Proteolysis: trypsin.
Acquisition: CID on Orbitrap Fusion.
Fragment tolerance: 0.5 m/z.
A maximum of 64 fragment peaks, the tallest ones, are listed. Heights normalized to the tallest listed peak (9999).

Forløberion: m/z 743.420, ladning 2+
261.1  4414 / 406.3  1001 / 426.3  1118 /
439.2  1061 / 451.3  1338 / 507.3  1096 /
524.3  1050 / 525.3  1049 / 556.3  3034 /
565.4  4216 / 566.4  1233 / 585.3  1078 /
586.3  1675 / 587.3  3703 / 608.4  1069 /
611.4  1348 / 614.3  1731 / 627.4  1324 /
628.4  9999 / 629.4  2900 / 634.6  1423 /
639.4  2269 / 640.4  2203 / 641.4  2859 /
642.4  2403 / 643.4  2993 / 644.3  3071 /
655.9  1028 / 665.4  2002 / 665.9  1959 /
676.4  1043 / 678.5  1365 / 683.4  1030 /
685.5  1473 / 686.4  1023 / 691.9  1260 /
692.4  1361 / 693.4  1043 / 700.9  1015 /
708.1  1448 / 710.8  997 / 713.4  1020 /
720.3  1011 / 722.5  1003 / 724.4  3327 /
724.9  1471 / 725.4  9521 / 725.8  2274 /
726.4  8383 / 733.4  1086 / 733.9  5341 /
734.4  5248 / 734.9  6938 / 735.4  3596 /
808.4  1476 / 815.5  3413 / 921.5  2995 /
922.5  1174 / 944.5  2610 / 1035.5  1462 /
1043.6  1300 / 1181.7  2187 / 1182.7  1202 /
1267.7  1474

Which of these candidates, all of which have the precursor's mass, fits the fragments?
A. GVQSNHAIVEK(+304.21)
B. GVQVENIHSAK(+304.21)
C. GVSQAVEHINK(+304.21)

Candidate C, GVSQAVEHINK(+304.21). b and y ions matched: 3 for A, 5 for B and 10 for C.

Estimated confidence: 99%
Peak labels: y1+ (451.3); y2+ (565.4); y3+ (678.5); y4+ (815.5); y5+ (944.5); y6+ (1043.6); y9++ (665.4); b8+ (808.4); b9+ (921.5); b10+ (1035.5); b5-NH3+ (426.3); b6-H2O+ (524.3); p-H2O++ (734.9); y2+ isotope (566.4); b9+ isotope (922.5)